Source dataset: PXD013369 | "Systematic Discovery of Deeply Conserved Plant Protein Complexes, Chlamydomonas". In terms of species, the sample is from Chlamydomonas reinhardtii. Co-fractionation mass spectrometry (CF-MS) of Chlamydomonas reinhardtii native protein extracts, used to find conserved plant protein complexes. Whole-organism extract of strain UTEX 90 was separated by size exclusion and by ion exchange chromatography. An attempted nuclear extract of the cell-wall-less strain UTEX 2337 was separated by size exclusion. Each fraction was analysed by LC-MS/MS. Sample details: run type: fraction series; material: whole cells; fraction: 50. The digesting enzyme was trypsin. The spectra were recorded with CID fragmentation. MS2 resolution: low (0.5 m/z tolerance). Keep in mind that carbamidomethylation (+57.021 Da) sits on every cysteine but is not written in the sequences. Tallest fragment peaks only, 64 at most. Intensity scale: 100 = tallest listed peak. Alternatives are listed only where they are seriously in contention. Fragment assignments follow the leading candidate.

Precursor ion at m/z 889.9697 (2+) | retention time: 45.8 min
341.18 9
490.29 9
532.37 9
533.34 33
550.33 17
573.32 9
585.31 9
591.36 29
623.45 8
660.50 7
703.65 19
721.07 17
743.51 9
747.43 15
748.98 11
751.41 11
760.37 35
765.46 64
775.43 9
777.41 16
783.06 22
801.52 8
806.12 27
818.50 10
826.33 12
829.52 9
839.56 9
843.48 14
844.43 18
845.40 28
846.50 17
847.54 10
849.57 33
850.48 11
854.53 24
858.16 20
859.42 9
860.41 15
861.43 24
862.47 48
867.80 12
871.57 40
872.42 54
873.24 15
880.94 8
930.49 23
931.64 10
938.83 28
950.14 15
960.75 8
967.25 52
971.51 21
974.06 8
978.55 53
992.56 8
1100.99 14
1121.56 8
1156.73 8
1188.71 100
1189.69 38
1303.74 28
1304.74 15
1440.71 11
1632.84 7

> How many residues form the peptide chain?
16 residues.

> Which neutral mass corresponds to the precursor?
Taking the proton mass 1.00728 off the m/z and then multiplying by 2 gives 1777.925 Da.

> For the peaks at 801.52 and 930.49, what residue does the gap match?
The two peaks differ by 128.97; this matches glutamate (E), residue mass 129.04.

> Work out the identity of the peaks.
[(573.32, "b6-H2O"), (591.36, "b6"), (623.45, "y5"), (721.07, "y12++"), (760.37, "b14++"), (777.41, "y13++"), (801.52, "b8"), (806.12, "y14++"), (849.57, "y7"), (850.48, "y7 13C"), (854.53, "y15++"), (880.94, "prec-H2O++"), (930.49, "b9"), (931.64, "b9 13C"), (960.75, "y8-H2O"), (978.55, "y8"), (1156.73, "b11"), (1188.71, "y10"), (1189.69, "y10 13C"), (1303.74, "y11"), (1304.74, "y11 13C"), (1440.71, "y12"), (1632.84, "b15")]

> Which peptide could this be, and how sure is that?
APGLHDPIEPEYSILK (confidence 0.99)

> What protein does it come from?
Low-CO2 inducible protein LCIC (LciC, Q75NZ1), residues 224 to 239.